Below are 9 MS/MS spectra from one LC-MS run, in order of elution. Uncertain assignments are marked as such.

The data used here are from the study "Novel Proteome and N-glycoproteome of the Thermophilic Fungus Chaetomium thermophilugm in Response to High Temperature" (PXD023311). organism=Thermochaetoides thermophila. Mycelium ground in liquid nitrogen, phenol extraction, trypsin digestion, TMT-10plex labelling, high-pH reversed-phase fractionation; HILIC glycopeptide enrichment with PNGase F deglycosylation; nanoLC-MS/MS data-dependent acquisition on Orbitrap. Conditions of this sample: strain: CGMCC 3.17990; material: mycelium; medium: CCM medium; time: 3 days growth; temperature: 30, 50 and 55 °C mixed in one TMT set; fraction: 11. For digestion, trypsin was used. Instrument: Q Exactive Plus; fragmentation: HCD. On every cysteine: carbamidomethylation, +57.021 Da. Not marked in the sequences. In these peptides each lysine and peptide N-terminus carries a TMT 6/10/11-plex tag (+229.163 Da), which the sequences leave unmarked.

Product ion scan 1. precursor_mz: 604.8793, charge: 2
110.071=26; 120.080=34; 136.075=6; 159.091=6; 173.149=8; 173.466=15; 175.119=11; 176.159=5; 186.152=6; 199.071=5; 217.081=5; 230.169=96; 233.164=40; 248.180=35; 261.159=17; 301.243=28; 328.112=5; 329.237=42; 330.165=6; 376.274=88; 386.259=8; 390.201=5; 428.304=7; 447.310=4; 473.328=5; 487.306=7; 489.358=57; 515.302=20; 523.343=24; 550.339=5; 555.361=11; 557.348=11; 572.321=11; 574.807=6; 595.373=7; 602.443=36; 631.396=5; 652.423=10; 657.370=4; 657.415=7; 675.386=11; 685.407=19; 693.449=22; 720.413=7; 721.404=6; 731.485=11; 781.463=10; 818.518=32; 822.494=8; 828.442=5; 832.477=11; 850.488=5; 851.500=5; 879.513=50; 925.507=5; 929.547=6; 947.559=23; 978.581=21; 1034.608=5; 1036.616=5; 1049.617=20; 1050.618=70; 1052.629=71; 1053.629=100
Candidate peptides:
  VGEGIFK picked at isotope +1, 0.99
Fragment matches:
| m/z | ion |
|---|---|
| 120.080 | imm. F |
| 230.169 | whole tag |
| 301.243 | a1 |
| 329.237 | b1 |
| 376.274 | y1 |
| 386.259 | b2 |
| 487.306 | a3 |
| 515.302 | b3 |
| 523.343 | y2 |
| 572.321 | b4 |
| 595.373 | p-H2O 2+ |
| 657.415 | a5 |
| 685.407 | b5 |
| 693.449 | y4 |
| 822.494 | y5 |
| 832.477 | b6 |
| 879.513 | y6 |

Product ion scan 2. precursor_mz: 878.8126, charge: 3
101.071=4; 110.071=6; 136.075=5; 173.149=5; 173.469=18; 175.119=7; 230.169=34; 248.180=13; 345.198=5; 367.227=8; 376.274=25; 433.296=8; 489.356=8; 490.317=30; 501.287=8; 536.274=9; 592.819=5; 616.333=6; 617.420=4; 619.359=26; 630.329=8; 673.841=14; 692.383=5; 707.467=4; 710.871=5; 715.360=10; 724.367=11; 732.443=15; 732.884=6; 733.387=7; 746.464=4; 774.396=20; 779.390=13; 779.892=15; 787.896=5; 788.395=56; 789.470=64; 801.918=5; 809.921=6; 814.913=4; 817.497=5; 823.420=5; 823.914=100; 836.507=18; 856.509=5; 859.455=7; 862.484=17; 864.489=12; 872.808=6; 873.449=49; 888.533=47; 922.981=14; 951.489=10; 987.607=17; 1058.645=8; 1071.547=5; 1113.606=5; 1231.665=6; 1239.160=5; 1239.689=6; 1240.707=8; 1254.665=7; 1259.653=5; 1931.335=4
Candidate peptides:
  DKYCSFSTQAVVGLEGGK picked at isotope +1, 0.99
Fragment matches:
| m/z | ion |
|---|---|
| 101.071 | imm. Q |
| 136.075 | imm. Y |
| 230.169 | whole tag |
| 345.198 | b1 |
| 376.274 | y1 |
| 433.296 | y2 |
| 490.317 | y3 |
| 619.359 | y4 |
| 630.329 | b6 2+ |
| 673.841 | b7 2+ |
| 715.360 | b8-H2O 2+ |
| 724.367 | b8 2+ |
| 732.443 | y5 |
| 779.390 | b9-H2O 2+ |
| 779.892 | b9-H2O 2+ isotope |
| 788.395 | b9 2+ |
| 789.470 | y6 |
| 814.913 | b10-H2O 2+ |
| 823.914 | b10 2+ |
| 872.808 | p-NH3 3+ |
| 873.449 | b11 2+ |
| 888.533 | y7 |
| 922.981 | b12 2+ |
| 951.489 | b13 2+ |
| 987.607 | y8 |
| 1058.645 | y9 |
| 1259.653 | b6 |

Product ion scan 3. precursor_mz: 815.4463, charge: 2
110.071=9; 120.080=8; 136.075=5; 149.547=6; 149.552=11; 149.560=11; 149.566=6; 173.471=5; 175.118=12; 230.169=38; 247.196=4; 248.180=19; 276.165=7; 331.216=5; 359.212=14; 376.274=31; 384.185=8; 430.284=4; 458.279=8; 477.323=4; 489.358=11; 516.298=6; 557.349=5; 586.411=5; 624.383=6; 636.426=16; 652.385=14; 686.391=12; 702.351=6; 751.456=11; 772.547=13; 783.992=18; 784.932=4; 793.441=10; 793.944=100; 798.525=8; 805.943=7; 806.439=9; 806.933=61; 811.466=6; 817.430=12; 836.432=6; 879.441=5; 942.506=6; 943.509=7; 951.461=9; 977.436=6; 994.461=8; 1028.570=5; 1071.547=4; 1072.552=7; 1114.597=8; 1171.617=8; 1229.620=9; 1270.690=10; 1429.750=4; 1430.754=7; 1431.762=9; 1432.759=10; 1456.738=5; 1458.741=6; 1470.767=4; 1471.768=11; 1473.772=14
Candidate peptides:
  EVVEMPLLSPER picked at isotope +2, 0.70
Fragment matches:
| m/z | ion |
|---|---|
| 175.118 | y1 |
| 230.169 | whole tag |
| 331.216 | a1 |
| 359.212 | b1 |
| 384.185 | y3-NH3 |
| 430.284 | a2 |
| 458.279 | b2 |
| 557.349 | b3 |
| 686.391 | b4 |
| 811.466 | y7 |
| 817.430 | b5 |
| 942.506 | y8 |
| 943.509 | y8 isotope |
| 1071.547 | y9 |
| 1072.552 | y9 isotope |

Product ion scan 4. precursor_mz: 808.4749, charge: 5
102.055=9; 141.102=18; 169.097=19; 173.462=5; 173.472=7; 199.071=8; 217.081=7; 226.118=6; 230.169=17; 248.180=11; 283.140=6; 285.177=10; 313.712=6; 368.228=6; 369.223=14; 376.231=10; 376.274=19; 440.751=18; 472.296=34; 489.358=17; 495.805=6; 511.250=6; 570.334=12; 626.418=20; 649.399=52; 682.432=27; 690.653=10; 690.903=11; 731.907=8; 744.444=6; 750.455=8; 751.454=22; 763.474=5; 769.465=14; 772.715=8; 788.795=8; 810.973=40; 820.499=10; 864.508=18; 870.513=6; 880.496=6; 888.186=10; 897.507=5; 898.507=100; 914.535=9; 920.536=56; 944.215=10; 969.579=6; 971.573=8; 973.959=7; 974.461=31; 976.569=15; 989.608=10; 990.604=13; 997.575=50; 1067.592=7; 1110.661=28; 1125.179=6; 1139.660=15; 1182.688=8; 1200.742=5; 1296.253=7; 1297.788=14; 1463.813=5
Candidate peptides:
  EIPLSEVLPAPAGGIDTGIKPPEPPIGIGHHIK picked at isotope +1, 0.99
Fragment matches:
| m/z | ion |
|---|---|
| 102.055 | imm. E |
| 141.102 | int. PA-CO |
| 169.097 | int. PA |
| 199.071 | int. SE-H2O |
| 217.081 | int. SE |
| 226.118 | int. PAG |
| 230.169 | whole tag |
| 283.140 | int. PAGG |
| 313.712 | y3 2+ |
| 376.274 | y1 |
| 472.296 | b2 |
| 489.358 | y2 |
| 495.805 | y7 2+ |
| 511.250 | int. PAGGID |
| 626.418 | y3 |
| 649.399 | y10 2+ |
| 682.432 | b4 |
| 750.455 | y17 3+ |
| 751.454 | b5-H2O |
| 763.474 | y4 |
| 769.465 | b5 |
| 788.795 | y18 3+ |
| 810.973 | y13 2+ |
| 820.499 | y5 |
| 864.508 | y21 3+ |
| 870.513 | a6 |
| 880.496 | b6-H2O |
| 888.186 | y22 3+ |
| 898.507 | b6 |
| 920.536 | y23 3+ |
| 944.215 | y24 3+ |
| 969.579 | a7 |
| 976.569 | y25 3+ |
| 989.608 | y14 2+ |
| 990.604 | y7 |
| 997.575 | b7 |
| 1110.661 | b8 |
| 1125.179 | y17 2+ |
| 1182.688 | y18 2+ |
| 1200.742 | y9 |
| 1296.253 | y21 2+ |
| 1297.788 | y10 |

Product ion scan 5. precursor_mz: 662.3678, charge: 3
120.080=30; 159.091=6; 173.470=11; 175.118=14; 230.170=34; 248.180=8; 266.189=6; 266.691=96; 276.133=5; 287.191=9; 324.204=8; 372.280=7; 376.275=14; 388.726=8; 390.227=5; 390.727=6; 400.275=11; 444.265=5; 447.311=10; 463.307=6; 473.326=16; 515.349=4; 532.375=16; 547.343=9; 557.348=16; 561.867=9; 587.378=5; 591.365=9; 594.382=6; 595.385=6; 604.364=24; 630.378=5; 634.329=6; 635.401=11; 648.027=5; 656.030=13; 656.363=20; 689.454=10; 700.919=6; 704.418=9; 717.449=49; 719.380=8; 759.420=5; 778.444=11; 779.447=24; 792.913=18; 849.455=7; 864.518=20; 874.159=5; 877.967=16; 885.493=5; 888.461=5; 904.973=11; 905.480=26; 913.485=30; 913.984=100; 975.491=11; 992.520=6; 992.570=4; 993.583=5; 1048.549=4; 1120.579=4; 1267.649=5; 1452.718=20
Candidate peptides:
  GLFGLFQSEEDKR picked at isotope +1, 0.99
Fragment matches:
| m/z | ion |
|---|---|
| 120.080 | imm. F |
| 175.118 | y1 |
| 230.170 | whole tag |
| 266.691 | y2 2+ |
| 276.133 | int. FQ |
| 287.191 | b1 |
| 324.204 | y3 2+ |
| 372.280 | a2 |
| 388.726 | y4 2+ |
| 400.275 | b2 |
| 515.349 | y2-NH3 |
| 532.375 | y2 |
| 547.343 | b3 |
| 604.364 | b4 |
| 630.378 | y3-NH3 |
| 634.329 | y8 2+ |
| 656.030 | p-H2O 3+ |
| 656.363 | p-NH3 3+ |
| 689.454 | a5 |
| 717.449 | b5 |
| 719.380 | y10 2+ |
| 759.420 | y4-NH3 |
| 792.913 | y11 2+ |
| 849.455 | y12 2+ |
| 864.518 | b6 |
| 888.461 | y5-NH3 |
| 905.480 | y5 |
| 975.491 | y6-NH3 |
| 992.520 | y6 |
| 992.570 | b7 |
| 1120.579 | y7 |
| 1267.649 | y8 |
| 1452.718 | b11 |

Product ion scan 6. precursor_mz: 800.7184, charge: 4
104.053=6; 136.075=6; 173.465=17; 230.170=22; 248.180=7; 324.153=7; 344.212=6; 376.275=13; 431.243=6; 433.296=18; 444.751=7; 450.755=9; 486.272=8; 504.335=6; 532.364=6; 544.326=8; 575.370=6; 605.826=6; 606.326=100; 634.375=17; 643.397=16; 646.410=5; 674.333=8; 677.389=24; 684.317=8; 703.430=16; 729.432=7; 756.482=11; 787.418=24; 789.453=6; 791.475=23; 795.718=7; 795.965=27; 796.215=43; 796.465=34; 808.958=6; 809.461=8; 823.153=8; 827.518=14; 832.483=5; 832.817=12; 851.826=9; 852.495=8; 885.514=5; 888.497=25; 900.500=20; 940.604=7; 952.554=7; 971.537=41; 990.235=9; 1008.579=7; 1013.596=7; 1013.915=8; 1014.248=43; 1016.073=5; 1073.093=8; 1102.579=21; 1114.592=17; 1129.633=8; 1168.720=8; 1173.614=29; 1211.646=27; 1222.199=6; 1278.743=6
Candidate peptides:
  NSLVLALLDEYRPNKPNVGNVGK picked at isotope +2, 0.99
Fragment matches:
| m/z | ion |
|---|---|
| 136.075 | imm. Y |
| 230.170 | whole tag |
| 344.212 | b1 |
| 376.275 | y1 |
| 431.243 | b2 |
| 433.296 | y2 |
| 532.364 | y3 |
| 544.326 | b3 |
| 634.375 | y13 3+ |
| 643.397 | b4 |
| 646.410 | y4 |
| 677.389 | y14 3+ |
| 703.430 | y5 |
| 756.482 | b5 |
| 791.475 | y11 2+ |
| 795.718 | p-H2O 4+ |
| 795.965 | p-NH3 4+ |
| 796.215 | p-NH3 4+ isotope |
| 796.465 | p-NH3 4+ 2nd isotope |
| 808.958 | b12 2+ |
| 809.461 | b12 2+ isotope |
| 827.518 | b6 |
| 832.483 | b18 3+ |
| 832.817 | b18 3+ isotope |
| 852.495 | y19 3+ |
| 885.514 | y20 3+ |
| 940.604 | b7 |
| 1013.596 | y8 |
| 1073.093 | y15 2+ |
| 1129.633 | y16 2+ |
| 1168.720 | b9 |

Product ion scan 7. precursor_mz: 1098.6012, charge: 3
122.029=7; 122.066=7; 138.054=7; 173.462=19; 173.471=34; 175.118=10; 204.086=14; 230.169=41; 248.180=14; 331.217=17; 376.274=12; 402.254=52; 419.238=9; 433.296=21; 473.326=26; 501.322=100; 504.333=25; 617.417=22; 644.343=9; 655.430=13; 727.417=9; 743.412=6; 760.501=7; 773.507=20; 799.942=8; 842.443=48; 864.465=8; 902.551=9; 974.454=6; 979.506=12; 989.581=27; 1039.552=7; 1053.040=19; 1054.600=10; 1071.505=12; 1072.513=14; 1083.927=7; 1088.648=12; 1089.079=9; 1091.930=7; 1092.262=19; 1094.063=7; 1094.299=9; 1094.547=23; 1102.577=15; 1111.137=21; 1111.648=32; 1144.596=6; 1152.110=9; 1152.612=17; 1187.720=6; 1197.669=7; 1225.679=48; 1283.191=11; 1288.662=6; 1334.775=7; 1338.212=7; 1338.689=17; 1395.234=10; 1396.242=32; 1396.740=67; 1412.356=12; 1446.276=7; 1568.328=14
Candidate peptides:
  TAVPEN(+0.98)GGDIGKETEFVVSEGVLAGK picked at isotope +2, 0.90
Fragment matches:
| m/z | ion |
|---|---|
| 230.169 | whole tag |
| 331.217 | b1 |
| 376.274 | y1 |
| 402.254 | b2 |
| 433.296 | y2 |
| 473.326 | a3 |
| 501.322 | b3 |
| 504.333 | y3 |
| 617.417 | y4 |
| 727.417 | b5 |
| 773.507 | y6 |
| 799.942 | b12 2+ |
| 842.443 | b6 |
| 864.465 | b13 2+ |
| 902.551 | y7 |
| 979.506 | b15 2+ |
| 989.581 | y8 |
| 1053.040 | b16 2+ |
| 1054.600 | y16 2+ |
| 1071.505 | b9 |
| 1072.513 | b9 isotope |
| 1088.648 | y9 |
| 1091.930 | p-H2O 3+ |
| 1092.262 | p-NH3 3+ |
| 1094.063 | b17-NH3 2+ |
| 1102.577 | b17 2+ |
| 1111.137 | y17 2+ |
| 1152.110 | b18 2+ |
| 1152.612 | b18 2+ isotope |
| 1187.720 | y10 |
| 1225.679 | y20 2+ |
| 1283.191 | y21 2+ |
| 1288.662 | b21 2+ |
| 1334.775 | y11 |
| 1396.242 | y23 2+ |
| 1396.740 | y23 2+ isotope |

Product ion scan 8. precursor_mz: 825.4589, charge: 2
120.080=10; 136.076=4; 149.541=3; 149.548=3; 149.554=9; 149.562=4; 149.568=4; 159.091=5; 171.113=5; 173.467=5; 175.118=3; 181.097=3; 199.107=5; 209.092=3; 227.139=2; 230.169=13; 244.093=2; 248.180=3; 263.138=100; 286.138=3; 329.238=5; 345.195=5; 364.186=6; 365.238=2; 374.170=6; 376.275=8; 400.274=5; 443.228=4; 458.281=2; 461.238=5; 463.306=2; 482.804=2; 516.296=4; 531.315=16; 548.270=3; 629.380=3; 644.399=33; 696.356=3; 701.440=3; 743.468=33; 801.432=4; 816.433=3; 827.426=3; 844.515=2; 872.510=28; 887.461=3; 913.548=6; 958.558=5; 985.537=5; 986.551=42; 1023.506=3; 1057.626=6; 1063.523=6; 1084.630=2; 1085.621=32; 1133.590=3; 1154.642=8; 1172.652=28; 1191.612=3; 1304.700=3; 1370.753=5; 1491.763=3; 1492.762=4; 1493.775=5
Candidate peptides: no peptide assigned

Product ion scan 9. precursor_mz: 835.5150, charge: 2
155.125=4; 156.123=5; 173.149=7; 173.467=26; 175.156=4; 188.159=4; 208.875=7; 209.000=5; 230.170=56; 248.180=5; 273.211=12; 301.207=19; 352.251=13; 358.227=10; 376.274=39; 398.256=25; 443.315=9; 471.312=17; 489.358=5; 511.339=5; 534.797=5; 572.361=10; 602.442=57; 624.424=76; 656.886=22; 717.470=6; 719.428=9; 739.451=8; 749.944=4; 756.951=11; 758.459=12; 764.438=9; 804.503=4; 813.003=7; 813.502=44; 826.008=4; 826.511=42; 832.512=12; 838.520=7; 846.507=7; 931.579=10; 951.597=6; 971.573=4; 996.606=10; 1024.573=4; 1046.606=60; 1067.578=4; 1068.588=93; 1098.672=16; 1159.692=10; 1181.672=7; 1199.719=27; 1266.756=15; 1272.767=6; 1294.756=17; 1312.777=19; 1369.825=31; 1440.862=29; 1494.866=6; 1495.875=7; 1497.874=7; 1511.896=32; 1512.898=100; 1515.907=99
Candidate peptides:
  AGLTFLVDLIK plus a sodium ion in place of a proton (+21.982 Da), site not determined, 0.90
Fragment matches:
| m/z | ion |
|---|---|
| 230.170 | whole tag |
| 273.211 | a1 |
| 301.207 | b1 |
| 358.227 | b2 |
| 376.274 | y1 |
| 443.315 | a3 |
| 471.312 | b3 |
| 489.358 | y2 |
| 572.361 | b4 |
| 602.442 | y3 |
| 719.428 | b5 |
| 739.451 | y4 |
| 826.511 | p-H2O 2+ |
| 832.512 | b6 |
| 838.520 | y5 |
| 931.579 | b7 |
| 951.597 | y6 |
| 1068.588 | b8 |
| 1098.672 | y7 |
| 1181.672 | b9 |
| 1199.719 | y8 |
| 1266.756 | a10 |
| 1294.756 | b10 |
| 1369.825 | y10 |